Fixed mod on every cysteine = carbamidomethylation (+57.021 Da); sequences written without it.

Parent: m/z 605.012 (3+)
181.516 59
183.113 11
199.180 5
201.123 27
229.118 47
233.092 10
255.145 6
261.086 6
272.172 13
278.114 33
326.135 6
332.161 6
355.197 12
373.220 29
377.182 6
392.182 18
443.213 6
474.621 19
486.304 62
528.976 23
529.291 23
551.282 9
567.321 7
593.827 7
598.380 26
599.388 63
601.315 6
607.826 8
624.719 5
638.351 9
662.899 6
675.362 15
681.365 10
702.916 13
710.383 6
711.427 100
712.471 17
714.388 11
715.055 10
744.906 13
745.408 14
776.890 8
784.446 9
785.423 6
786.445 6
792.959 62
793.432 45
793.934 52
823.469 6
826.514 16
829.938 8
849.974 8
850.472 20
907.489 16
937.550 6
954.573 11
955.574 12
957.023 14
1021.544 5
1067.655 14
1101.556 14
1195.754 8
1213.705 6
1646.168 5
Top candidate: LDYPEKLQNLLLTPR (confident)
PTMs: none; Calculated monoisotopic mass: 1812.0145 Da; Share of listed intensity explained: 60%; Cleavages seen: 13 of 14; Protein match: Glutamate dehydrogenase (CHLRE_05g232150v5, A0A2K3DS23); Protein positions: 55-69; Neutral mass: 1812.014 Da; Order not fixed by the main ion series: P14-R15
Assignments: 272.172 -> y2 | 373.220 -> y3 | 486.304 -> y4 | 599.388 -> y5 | 712.471 -> y6 | 826.514 -> y7 | 954.573 -> y8 | 1067.655 -> y9 | 1195.754 -> y10 | 598.380 -> y10++ | 662.899 -> y11++ | 711.427 -> y12++ | 474.621 -> y12+++ | 792.959 -> y13++ | 528.976 -> y13+++ | 850.472 -> y14++ | 567.321 -> y14+++ | 229.118 -> b2 | 392.182 -> b3 | 1101.556 -> b9 | 551.282 -> b9++ | 607.826 -> b10++ | 255.145 -> y2-NH3 | 937.550 -> y8-NH3 | 702.916 -> y12-NH3++ | 784.446 -> y13-NH3++ | 201.123 -> a2 | 355.197 -> int. PEK | 710.383 -> int. PEKLQN | 955.574 -> y8 isotope

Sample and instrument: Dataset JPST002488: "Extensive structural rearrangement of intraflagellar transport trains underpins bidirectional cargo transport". The sample was sourced from Chlamydomonas reinhardtii. Sample conditions: strain: CC-4422 (dhc1b-3, mt+); genotype: dhc1b-3 temperature-sensitive dynein-2 heavy chain mutant; material: cilia; treatment: 34 °C for 10 hours, in situ DSSO cross-linking; medium: Tris-acetate-phosphate (TAP); extract: DSSO cross-linked peptides, size exclusion chromatography fraction; fraction: SEC C4. The proteins were cleaved with trypsin. For these measurements the instrument was Orbitrap Eclipse.